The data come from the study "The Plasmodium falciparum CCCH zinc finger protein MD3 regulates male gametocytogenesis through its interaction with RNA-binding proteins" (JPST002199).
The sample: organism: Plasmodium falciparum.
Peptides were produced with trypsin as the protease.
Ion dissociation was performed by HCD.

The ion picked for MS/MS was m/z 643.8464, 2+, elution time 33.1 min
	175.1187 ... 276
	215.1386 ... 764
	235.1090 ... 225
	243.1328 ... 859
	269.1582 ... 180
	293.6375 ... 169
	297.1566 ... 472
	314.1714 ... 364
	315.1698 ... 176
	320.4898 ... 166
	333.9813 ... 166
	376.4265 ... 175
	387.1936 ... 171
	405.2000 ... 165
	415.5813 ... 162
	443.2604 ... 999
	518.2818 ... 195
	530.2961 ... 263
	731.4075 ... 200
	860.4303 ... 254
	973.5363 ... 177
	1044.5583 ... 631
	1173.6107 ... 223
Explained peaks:
mz,ion
215.1386,a2
243.1328,b2
314.1714,b3
387.1936,y3-H2O
405.2000,y3
518.2818,y4
731.4075,y6
860.4303,y7
973.5363,y8
1044.5583,y9
1173.6107,y10
Best candidate: IEAIENVLEEK
Est. probability: 0.99
Formula: C56H95N13O21; Theoretical neutral mass: 1285.6765 Da; Error: +1.3 ppm; Intensity explained: 54%; Cleavages seen: 7 of 10; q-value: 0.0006; Measured neutral mass: 1285.678 Da; Order taken from the database: N6-V7, E9-K11